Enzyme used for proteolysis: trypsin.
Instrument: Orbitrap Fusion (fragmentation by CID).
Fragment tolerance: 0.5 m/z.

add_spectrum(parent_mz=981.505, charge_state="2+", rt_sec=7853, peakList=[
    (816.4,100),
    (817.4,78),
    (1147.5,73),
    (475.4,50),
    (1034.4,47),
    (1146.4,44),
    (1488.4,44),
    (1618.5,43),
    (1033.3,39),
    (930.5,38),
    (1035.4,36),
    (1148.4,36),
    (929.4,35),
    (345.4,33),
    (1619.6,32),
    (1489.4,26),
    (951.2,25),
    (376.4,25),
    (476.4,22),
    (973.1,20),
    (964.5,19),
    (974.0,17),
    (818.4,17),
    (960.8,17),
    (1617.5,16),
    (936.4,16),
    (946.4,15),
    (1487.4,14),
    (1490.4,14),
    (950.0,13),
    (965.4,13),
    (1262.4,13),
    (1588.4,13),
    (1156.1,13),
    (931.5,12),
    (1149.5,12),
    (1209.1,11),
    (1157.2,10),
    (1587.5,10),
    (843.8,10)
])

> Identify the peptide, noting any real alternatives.
[+229.1629]-DPTSADLPWC[+57.0215]DVK[+229.1629] (prob. 99%)

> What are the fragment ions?
b1 (345.4), y1 (376.4), y2 (475.4), b6 (816.4), b7 (929.4), y5 (936.4), y6 (1033.3), y7 (1146.4), b11 (1487.4)